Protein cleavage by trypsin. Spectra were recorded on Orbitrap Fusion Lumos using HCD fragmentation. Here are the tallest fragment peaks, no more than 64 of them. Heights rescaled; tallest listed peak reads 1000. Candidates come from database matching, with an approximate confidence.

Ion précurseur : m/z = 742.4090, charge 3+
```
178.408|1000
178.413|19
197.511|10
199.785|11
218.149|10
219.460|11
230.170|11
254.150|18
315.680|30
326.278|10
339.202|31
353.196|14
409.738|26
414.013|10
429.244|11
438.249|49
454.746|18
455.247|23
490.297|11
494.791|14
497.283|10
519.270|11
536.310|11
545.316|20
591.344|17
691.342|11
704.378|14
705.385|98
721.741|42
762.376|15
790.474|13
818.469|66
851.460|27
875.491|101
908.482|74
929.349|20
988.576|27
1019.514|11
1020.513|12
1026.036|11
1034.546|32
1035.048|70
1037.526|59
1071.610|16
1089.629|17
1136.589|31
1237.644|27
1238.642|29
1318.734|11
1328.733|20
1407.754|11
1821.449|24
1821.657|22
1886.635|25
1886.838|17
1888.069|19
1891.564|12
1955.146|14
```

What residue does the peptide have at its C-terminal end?
K = lysine.

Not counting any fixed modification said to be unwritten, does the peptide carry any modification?
Yes (a TMTpro tag on the N-terminus and a TMTpro tag on K18).

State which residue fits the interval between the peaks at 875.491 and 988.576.
Gap 113.085: leucine or isoleucine (L/I), residue mass 113.084.

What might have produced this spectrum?
[TMTpro]-GAGTGGLGLTVEGPCEAK[TMTpro]
ID confidence: 0.99
Close rivals: none

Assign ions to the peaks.
851.460 y(5), 908.482 y(6), 454.746 y(6)²⁺, 1037.526 y(7), 519.270 y(7)²⁺, 1136.589 y(8), 1237.644 y(9), 1407.754 y(11), 704.378 y(11)²⁺, 490.297 b(3), 591.344 b(4), 705.385 b(6), 818.469 b(7), 875.491 b(8), 988.576 b(9), 1089.629 b(10), 1019.514 y(7)-H2O, 1020.513 y(7)-NH3, 1071.610 b(10)-H2O, 790.474 a(7), 1238.642 y(9) 13C

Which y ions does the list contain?
y5, y6, y7, y8, y9 and y11.

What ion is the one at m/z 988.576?
Ion: b(9). m/z: 988.576. Corresponds to the first 9 residues (GAGTGGLGL), charge 1+.

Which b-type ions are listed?
b3, b4, b6, b7, b8, b9 and b10.